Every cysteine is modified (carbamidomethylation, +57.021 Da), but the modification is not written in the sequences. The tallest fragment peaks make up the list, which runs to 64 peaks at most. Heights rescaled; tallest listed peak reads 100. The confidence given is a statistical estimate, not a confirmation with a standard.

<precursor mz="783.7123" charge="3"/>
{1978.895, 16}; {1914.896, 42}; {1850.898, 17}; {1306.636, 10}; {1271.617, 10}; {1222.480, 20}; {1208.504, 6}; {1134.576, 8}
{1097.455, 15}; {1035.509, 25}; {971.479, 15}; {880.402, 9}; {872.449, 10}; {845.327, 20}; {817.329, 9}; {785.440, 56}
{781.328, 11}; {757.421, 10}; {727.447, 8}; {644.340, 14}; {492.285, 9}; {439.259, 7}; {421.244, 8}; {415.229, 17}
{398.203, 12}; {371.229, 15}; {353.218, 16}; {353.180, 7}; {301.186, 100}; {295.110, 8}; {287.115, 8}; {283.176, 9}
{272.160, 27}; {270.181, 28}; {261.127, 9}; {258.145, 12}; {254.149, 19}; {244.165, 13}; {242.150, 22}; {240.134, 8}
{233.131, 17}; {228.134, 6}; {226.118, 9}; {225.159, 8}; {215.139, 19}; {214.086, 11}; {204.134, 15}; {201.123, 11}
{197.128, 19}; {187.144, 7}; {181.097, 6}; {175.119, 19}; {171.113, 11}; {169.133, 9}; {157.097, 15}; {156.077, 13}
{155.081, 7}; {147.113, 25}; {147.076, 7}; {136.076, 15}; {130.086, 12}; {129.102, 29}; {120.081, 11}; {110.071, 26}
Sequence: VGLTPGM[Oxidation]M[Oxidation]ASTHVYDISAANPGK
Match confidence: very strong, 98%
Mods: oxidation on M7 and oxidation on M8
Chemical formula: C100H161N27O34S2
Calculated mass: 2348.1141 Da
Precursor error: +0.4 ppm
Bonds covered: 12 of 22
Measured neutral mass: 2348.115 Da
Residues whose order the peaks leave open: V1-G2, P5-H12, S17-A19
Peak annotations:
301.186 y3
1914.896 y19-CH4SO
129.102 a2
270.181 b3
272.160 int(GLT)
110.071 imm H
147.113 y1
1035.509 y10
215.139 int(LT)
254.149 int(GLT-H2O)
197.128 int(LT-H2O)
415.229 y4
353.218 b4-H2O
1978.895 y19
371.229 b4
136.076 imm Y
204.134 y2
157.097 b2
644.340 y7
398.203 y4-NH3
130.086 y1-NH3
171.113 int(GL)
201.123 int(IS)
757.421 y8
872.449 y9
283.176 y3-H2O
1134.576 y11
187.144 int(LT-CO)
155.081 int(PG)

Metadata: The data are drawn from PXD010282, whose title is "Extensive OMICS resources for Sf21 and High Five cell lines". Species listed for the study: Spodoptera frugiperda and Trichoplusia ni. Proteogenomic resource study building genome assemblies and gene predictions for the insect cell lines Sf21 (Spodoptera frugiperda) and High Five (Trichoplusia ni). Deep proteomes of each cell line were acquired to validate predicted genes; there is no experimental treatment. Sample details: strain: Sf21; material: cells; extract: tryptic peptides, high pH reversed-phase prefractionated; method: MaxQuant Andromeda peak list, HCD FTMS. Protease used: trypsin. Multiply charged fragments may be listed at their singly charged m/z, since the data were charge-deconvoluted.